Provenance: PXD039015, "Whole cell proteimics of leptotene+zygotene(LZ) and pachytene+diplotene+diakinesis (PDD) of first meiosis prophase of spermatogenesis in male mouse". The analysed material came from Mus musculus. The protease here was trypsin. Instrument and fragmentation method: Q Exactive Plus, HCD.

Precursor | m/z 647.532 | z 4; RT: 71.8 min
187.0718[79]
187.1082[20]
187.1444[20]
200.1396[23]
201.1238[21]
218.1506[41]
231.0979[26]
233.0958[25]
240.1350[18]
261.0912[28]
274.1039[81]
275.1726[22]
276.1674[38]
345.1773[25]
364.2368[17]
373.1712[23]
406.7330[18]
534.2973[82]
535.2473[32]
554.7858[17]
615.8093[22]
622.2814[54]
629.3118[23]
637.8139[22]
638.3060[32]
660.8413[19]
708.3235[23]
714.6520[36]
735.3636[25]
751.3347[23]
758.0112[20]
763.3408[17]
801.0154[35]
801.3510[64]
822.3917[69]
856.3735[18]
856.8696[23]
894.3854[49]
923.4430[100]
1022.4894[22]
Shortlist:
1. GEMETEAKGESESEAKGEMETEAK | probable
Share of listed intensity explained: 37%
Backbone bonds with an ion: 7 of 23
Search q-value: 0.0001
Protein match: Germ cell nuclear acidic protein (Gcna, A0A1D9BZF0)
Precursor neutral mass: 2586.099 Da
Fragment ions:
187.0718[79] (b2)
187.1082[20] (n/a)
187.1444[20] (n/a)
200.1396[23] (y2-18)
201.1238[21] (y2-17)
218.1506[41] (y2)
231.0979[26] (n/a)
233.0958[25] (n/a)
240.1350[18] (n/a)
261.0912[28] (n/a)
274.1039[81] (int(GES))
275.1726[22] (n/a)
276.1674[38] (n/a)
345.1773[25] (n/a)
364.2368[17] (n/a)
373.1712[23] (n/a)
406.7330[18] (n/a)
534.2973[82] (n/a)
535.2473[32] (n/a)
554.7858[17] (n/a)
615.8093[22] (n/a)
622.2814[54] (n/a)
629.3118[23] (n/a)
637.8139[22] (n/a)
638.3060[32] (n/a)
660.8413[19] (n/a)
708.3235[23] (y6)
714.6520[36] (n/a)
735.3636[25] (n/a)
751.3347[23] (n/a)
758.0112[20] (n/a)
763.3408[17] (y14^2)
801.0154[35] (y22^3)
801.3510[64] (y22^3 M+1)
822.3917[69] (n/a)
856.3735[18] (y16^2)
856.8696[23] (y16^2 M+1)
894.3854[49] (y8)
923.4430[100] (n/a)
1022.4894[22] (y9)